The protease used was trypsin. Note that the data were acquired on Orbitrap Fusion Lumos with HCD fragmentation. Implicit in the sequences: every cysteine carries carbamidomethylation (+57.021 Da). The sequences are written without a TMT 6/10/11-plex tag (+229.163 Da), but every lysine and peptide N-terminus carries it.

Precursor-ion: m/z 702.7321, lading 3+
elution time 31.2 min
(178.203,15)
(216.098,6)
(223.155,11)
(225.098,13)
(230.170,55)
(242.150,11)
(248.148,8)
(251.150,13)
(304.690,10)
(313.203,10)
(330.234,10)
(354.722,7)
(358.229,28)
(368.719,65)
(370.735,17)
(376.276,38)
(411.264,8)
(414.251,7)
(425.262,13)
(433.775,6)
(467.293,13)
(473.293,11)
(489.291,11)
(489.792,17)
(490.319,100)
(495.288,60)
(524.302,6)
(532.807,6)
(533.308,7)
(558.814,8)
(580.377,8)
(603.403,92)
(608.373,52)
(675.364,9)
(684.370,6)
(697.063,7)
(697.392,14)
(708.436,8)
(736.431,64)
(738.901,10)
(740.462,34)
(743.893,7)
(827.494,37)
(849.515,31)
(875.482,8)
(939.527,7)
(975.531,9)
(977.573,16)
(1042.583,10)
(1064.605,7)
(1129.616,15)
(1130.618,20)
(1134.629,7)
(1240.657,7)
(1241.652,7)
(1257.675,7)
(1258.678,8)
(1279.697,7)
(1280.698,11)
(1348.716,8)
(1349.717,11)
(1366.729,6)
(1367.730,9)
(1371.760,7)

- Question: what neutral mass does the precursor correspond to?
  The expression (m/z − 1.00728) × 3 evaluates to 2105.174 Da.

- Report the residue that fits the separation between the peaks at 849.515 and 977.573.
  The observed gap, 128.058, agrees with the residue mass of glutamine (Q), 128.059.

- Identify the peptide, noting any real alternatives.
  QHLQIQSSQSHLNK
Probability: 99%

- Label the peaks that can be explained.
  490.319 [y2] | 603.403 [y3] | 368.719 [b4^2] | 736.431 [b4] | 495.288 [b2] | 230.170 [cleaved tag] | 608.373 [b3] | 376.276 [y1] | 827.494 [y5] | 740.462 [y4] | 849.515 [b5] | 358.229 [b1] | 1130.618 [y8 isotope] | 370.735 [y4^2] | 977.573 [b6] | 1129.616 [y8] | 697.392 [precursor-NH3^3 isotope] | 251.150 [internal-HL] | 425.262 [b5^2] | 225.098 [internal-SH] | 467.293 [a2] | 1349.717 [b10-H2O isotope] | 473.293 [y2-NH3] | 489.291 [b6^2] | 223.155 [internal-HL-CO] | 242.150 [internal-LQ] | 330.234 [a1] | 1042.583 [y7] | 304.690 [b3^2] | 1367.730 [b10 isotope] | 248.148 [b2^2] | 580.377 [a3] | 1258.678 [y9 isotope] | 1348.716 [b10-H2O] | 708.436 [a4] | 1064.605 [b7] | 1241.652 [y9-NH3 isotope] | 697.063 [precursor-NH3^3] | 1279.697 [b9] | 533.308 [b7^2 isotope] | 1240.657 [y9-NH3] | 414.251 [y5^2] | 1257.675 [y9] | 532.807 [b7^2] | 216.098 [internal-QS] | 1366.729 [b10]

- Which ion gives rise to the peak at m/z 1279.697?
  m/z 1279.697 is b9: the first 9 residues (QHLQIQSSQ), charge 1+.

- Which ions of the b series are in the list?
  b1, b2, b3, b4, b5, b6, b7, b9 and b10.

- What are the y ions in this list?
  y1, y2, y3, y4, y5, y7, y8 and y9.